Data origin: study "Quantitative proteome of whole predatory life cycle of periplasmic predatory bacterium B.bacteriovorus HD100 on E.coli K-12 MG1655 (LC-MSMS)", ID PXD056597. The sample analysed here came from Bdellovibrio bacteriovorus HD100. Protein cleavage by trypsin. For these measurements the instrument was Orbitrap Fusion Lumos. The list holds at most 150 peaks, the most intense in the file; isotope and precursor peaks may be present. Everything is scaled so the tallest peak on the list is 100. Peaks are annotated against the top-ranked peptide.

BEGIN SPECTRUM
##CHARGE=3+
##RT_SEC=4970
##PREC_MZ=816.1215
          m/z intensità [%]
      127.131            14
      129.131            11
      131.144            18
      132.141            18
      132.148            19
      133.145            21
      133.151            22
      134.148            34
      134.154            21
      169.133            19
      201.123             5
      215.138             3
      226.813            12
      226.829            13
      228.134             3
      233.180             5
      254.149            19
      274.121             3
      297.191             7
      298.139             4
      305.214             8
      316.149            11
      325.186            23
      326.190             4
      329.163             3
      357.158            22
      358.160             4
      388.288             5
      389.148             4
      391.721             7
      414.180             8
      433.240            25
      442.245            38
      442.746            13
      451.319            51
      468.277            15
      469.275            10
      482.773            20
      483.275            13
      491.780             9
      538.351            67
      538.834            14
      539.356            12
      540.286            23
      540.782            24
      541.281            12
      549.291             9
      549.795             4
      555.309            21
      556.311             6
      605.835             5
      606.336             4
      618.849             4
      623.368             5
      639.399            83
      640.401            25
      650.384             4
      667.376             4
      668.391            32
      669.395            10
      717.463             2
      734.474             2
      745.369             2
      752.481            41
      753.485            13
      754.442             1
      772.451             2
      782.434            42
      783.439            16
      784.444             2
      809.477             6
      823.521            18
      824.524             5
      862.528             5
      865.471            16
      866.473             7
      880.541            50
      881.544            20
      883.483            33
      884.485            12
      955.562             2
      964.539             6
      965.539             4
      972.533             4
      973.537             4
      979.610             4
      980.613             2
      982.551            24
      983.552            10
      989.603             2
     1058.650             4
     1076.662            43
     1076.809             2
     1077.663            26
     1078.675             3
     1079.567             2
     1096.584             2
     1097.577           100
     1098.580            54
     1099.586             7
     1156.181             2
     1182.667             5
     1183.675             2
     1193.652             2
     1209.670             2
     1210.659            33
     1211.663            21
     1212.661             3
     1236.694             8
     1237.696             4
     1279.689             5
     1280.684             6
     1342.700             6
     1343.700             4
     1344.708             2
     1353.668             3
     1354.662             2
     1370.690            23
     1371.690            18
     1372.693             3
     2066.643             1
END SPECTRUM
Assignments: {"451.319": "y1 +K[TMTpro]", "538.351": "y2 +S", "639.399": "y3 +T", "752.481": "y4 +L", "823.521": "y5 +A", "880.541": "y6 +G", "979.610": "y7 +V", "1076.662": "y8 +P", "538.834": "y8++", "1236.694": "y9 +C[Carbamidomethyl]", "618.849": "y9++", "468.277": "b1 +[TMTpro]-Y", "555.309": "b2 +S", "668.391": "b3 +L", "782.434": "b4 +N", "883.483": "b5 +T", "982.551": "b6 +V", "1097.577": "b7 +D", "1210.659": "b8 +I", "1370.690": "b9 +C[Carbamidomethyl]", "734.474": "y4-H2O", "862.528": "y6-H2O", "1058.650": "y8-H2O", "650.384": "b3-H2O", "865.471": "b5-H2O", "964.539": "b6-H2O", "1079.567": "b7-H2O", "1353.668": "b9-NH3", "754.442": "a4", "1182.667": "a8", "1342.700": "a9", "201.123": "internal SL", "215.138": "internal LT", "228.134": "internal LN", "254.149": "internal PVG", "274.121": "internal IC[Carbamidomethyl]", "298.139": "internal TVD-H2O", "316.149": "internal TVD", "325.186": "internal PVGA", "357.158": "internal C[Carbamidomethyl]PV", "389.148": "internal DIC[Carbamidomethyl]", "414.180": "internal C[Carbamidomethyl]PVG", "305.214": "tag ion", "127.131": "reporter", "129.131": "reporter", "131.144": "reporter", "132.141": "reporter", "132.148": "reporter", "133.145": "reporter", "133.151": "reporter", "134.148": "reporter", "134.154": "reporter", "326.190": "internal PVGA isotope", "358.160": "internal C[Carbamidomethyl]PV isotope", "539.356": "y2 isotope", "556.311": "b2 isotope", "640.401": "y3 isotope", "669.395": "b3 isotope", "753.485": "y4 isotope", "783.439": "b4 isotope", "784.444": "b4 2nd isotope", "824.524": "y5 isotope", "866.473": "b5-H2O isotope", "881.544": "y6 isotope", "884.485": "b5 isotope", "965.539": "b6-H2O isotope", "980.613": "y7 isotope", "983.552": "b6 isotope", "1077.663": "y8 isotope", "1078.675": "y8 2nd isotope", "1098.580": "b7 isotope", "1099.586": "b7 2nd isotope", "1183.675": "a8 isotope", "1211.663": "b8 isotope", "1212.661": "b8 2nd isotope", "1237.696": "y9 isotope", "1343.700": "a9 isotope", "1344.708": "a9 2nd isotope", "1354.662": "b9-NH3 isotope", "1371.690": "b9 isotope", "1372.693": "b9 2nd isotope"}
Likeliest peptide: [TMTpro]-YSLNTVDIC[Carbamidomethyl]PVGALTSK[TMTpro]
Match probability: 99%
Precursor mass error: -0.3 ppm
Intensity explained: 80%
Cleavages seen: 16 of 16
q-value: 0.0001
Species: Bdellovibrio bacteriovorus
Precursor neutral mass: 2445.343 Da